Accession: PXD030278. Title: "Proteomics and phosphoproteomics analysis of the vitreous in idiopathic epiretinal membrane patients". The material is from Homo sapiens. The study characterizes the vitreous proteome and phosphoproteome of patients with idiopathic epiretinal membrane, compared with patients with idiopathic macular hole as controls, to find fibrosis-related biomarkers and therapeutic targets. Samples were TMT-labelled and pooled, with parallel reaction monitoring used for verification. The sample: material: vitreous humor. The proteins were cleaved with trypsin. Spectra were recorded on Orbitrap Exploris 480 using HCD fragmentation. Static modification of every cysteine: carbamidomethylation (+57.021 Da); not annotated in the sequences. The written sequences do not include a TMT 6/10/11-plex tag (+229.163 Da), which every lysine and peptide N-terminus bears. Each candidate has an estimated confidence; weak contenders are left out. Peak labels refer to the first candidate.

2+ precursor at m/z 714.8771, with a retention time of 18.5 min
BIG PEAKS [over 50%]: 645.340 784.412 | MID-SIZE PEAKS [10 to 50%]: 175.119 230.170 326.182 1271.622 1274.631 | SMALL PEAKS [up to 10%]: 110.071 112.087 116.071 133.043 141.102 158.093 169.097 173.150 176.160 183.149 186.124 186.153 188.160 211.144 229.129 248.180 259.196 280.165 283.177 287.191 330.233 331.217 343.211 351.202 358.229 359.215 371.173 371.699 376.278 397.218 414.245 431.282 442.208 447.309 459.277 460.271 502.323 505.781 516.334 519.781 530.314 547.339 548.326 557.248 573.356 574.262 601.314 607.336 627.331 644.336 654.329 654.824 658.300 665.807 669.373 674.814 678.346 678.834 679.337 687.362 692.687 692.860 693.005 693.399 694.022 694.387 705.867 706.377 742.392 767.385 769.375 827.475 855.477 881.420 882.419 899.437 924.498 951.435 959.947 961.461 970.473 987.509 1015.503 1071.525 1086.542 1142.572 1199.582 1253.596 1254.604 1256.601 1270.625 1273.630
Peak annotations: 112.087 imm(R-NH3) | 133.043 imm(C(cam)) | 141.102 AP-CO internal | 158.093 y(1)-NH3 | 169.097 AP internal | 175.119 y(1) | 183.149 PL-CO internal | 211.144 PL internal | 229.129 y(2)-NH3 | 230.170 whole tag | 259.196 a(1) | 287.191 b(1) | 326.182 y(3)-NH3 | 330.233 a(2) | 343.211 y(3) | 358.229 b(2) | 371.173 PLC internal | 397.218 y(4)-NH3 | 414.245 y(4) | 431.282 a(3) | 442.208 PLCA internal | 459.277 b(3) | 530.314 b(4) | 557.248 y(5)-NH3 | 627.331 b(5)-H2O | 645.340 b(5) | 687.362 y(6) | 705.867 prec-H2O++ | 742.392 b(6) | 767.385 y(7)-NH3 | 784.412 y(7) | 855.477 b(7) | 881.420 y(8)-H2O | 882.419 y(8)-NH3 | 899.437 y(8) | 970.473 y(9) | 987.509 a(8) | 1015.503 b(8) | 1071.525 y(10) | 1086.542 b(9)
Ranking: {"GATADPLCAPAR": "almost certain"}
Elemental formula: C57[13C]4H102N17[15N]O19S
Theoretical neutral mass: 1427.7394 Da
Mass error: +0.2 ppm
Bond coverage: 10 of 11
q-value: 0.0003
Taxon: Homo sapiens
Observed mass: 1427.740 Da
Order taken from the database: P10-A11